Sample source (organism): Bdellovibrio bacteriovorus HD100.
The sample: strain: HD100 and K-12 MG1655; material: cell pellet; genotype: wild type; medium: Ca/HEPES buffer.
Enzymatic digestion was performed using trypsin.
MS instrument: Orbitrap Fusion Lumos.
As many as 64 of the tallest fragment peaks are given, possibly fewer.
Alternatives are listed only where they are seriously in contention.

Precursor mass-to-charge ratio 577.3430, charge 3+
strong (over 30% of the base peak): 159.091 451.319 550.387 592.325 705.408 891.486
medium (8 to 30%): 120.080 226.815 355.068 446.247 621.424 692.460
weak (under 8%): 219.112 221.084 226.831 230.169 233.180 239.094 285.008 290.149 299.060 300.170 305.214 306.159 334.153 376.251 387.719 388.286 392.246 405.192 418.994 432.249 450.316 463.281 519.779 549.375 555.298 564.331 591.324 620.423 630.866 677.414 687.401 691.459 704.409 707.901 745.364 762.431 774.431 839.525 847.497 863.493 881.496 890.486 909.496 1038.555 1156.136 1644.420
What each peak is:
y1 +K[+304.2071]: 451.319
y2 +V: 550.387
y3 +A: 621.424
y4 +A: 692.460
y5 +F: 839.525
b1 +[+304.2071]-S: 392.246
b2 +A: 463.281
b3 +E: 592.325
b4 +L: 705.408
b5 +W: 891.486
b6 +F: 1038.555
b4-H2O: 687.401
a3: 564.331
a4: 677.414
a5: 863.493
int FA: 219.112
int FAA: 290.149
int LW: 300.170
int WF-CO: 306.159
int WF: 334.153
int WFA: 405.192
imm F: 120.080
imm W: 159.091
whole tag: 305.214
Putative peptide: [+304.2071]-SAELWFAAVK[+304.2071]
Match confidence: secure, 99%
Modifications: a TMTpro tag on the N-terminus and a TMTpro tag on K10 | Explained intensity: 76% | Bond coverage: 9 of 9 | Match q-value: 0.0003 | Protein: Putative amidase (Bd2708, Q6MJR1) | Taxon: Bdellovibrio bacteriovorus | Neutral mass: 1729.007 Da | Order taken from the database: none